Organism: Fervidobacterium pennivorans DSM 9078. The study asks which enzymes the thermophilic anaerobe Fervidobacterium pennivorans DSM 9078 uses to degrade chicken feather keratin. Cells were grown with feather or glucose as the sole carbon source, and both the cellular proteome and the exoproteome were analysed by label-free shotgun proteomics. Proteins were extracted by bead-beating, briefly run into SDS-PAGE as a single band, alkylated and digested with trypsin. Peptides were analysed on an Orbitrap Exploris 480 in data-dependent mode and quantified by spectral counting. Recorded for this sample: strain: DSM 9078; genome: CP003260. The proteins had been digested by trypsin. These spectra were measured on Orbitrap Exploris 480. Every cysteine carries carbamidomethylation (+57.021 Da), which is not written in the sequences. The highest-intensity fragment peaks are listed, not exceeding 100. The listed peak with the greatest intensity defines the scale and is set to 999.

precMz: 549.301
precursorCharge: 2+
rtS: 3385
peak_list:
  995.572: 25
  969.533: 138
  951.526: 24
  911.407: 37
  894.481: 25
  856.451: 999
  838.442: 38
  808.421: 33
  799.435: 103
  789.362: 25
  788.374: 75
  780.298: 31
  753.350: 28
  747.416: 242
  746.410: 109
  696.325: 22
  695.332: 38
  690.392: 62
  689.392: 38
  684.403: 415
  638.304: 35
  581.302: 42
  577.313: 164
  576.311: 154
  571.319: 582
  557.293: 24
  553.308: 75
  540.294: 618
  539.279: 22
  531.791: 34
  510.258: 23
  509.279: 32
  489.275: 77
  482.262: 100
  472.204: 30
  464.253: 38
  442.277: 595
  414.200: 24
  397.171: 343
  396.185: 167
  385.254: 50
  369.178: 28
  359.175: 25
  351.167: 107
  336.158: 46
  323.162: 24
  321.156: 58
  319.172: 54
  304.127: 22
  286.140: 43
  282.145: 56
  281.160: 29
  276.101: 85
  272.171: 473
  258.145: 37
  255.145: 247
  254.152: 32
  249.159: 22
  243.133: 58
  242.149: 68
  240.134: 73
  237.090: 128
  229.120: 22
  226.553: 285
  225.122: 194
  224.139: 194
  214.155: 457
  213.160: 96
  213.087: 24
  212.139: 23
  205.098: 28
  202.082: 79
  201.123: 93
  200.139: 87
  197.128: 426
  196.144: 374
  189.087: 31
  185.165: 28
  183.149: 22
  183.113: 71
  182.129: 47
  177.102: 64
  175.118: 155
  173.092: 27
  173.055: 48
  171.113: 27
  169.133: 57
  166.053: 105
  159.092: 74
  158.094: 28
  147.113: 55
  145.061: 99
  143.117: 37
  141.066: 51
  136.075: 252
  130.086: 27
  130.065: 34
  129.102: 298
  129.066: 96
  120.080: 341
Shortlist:
#1 QLGDIEGIPR: 99%
PTMs: none; Formula: C47H80N14O16; Theoretical neutral mass: 1096.5877 Da; Intensity explained: 56%; Cleavages seen: 9 of 9; Source protein: Hydroxylamine reductase (hcp, H9UDV4); Organism: Fervidobacterium pennivorans; Measured neutral mass: 1096.587 Da; Peptide ends: one end was not made by the enzyme; Stretches of unproven order: none
Annotation:
143.117  LG-CO internal
145.061  GD-CO internal
158.094  y1-NH3
171.113  LG internal
173.055  GD internal
175.118  y1
201.123  DI-CO internal
214.155  a2
224.139  b2-H2O
225.122  b2-NH3
229.120  DI internal
242.149  b2
243.133  IE internal
255.145  y2-NH3
272.171  y2
281.160  b3-H2O
282.145  b3-NH3
286.140  LGD internal
385.254  y3
396.185  b4-H2O
397.171  b4-NH3
414.200  b4
442.277  y4
510.258  b5-NH3
540.294  prec-H2O++
553.308  y5-H2O
571.319  y5
684.403  y6
695.332  b7-H2O
696.325  b7-NH3
799.435  y7
808.421  b8-H2O
838.442  y8-H2O
856.451  y8
951.526  y9-H2O
969.533  y9